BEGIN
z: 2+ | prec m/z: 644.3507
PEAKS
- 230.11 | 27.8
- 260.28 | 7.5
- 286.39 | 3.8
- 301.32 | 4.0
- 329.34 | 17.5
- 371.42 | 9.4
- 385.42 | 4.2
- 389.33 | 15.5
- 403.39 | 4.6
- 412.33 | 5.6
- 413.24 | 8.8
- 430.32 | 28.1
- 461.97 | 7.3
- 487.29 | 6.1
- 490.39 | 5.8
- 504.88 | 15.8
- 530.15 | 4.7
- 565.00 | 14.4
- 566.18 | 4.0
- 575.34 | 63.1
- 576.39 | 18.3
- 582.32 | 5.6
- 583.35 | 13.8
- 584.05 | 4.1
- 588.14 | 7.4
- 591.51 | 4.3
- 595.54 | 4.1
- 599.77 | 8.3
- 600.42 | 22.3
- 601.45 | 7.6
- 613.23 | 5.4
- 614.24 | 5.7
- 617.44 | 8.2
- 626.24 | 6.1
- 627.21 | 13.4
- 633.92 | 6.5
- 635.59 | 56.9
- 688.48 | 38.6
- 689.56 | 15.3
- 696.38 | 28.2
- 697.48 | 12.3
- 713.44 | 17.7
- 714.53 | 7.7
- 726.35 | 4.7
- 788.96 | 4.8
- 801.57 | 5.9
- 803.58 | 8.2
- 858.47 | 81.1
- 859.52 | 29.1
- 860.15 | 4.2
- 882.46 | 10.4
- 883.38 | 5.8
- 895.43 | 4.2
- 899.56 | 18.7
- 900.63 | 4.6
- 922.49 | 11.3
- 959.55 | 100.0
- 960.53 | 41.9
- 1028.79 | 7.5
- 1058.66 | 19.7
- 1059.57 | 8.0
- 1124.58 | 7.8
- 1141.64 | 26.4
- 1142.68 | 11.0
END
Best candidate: DNVTGLIWEIK
Conf.: 99%
Modified residues: none
Chemical formula: C59H94N14O18
Intensity explained: 81%
Measured neutral mass: 1286.687 Da
Fragment annotation:
y8: 959.55
y7: 858.47
y4: 575.34
parent-H2O^2: 635.59
y8 iso1: 960.53
y5: 688.48
y7 iso1: 859.52
b7-NH3: 696.38
b4: 430.32
b2: 230.11
b10: 1141.64
b6: 600.42
y9: 1058.66
b8: 899.56
y4 iso1: 576.39
b7: 713.44
b3: 329.34
y3: 389.33
y5 iso1: 689.56
b6-NH3: 583.35
b7-NH3 iso1: 697.48
b10 iso1: 1142.68
b8-NH3: 882.46
b4-NH3: 413.24
y9 iso1: 1059.57
b10-NH3: 1124.58
b7 iso1: 714.53
b6 iso1: 601.45
y2: 260.28
b5: 487.29
y6: 801.57
b8-NH3 iso1: 883.38
b4-H2O: 412.33
b6-H2O: 582.32
b8 iso1: 900.63
a3: 301.32

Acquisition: Organisms in this study: Bathymodiolus thermophilus and Bathymodiolus azoricus. The proteins underwent trypsin digestion. Low-resolution MS/MS; allow 0.5 m/z on fragment masses.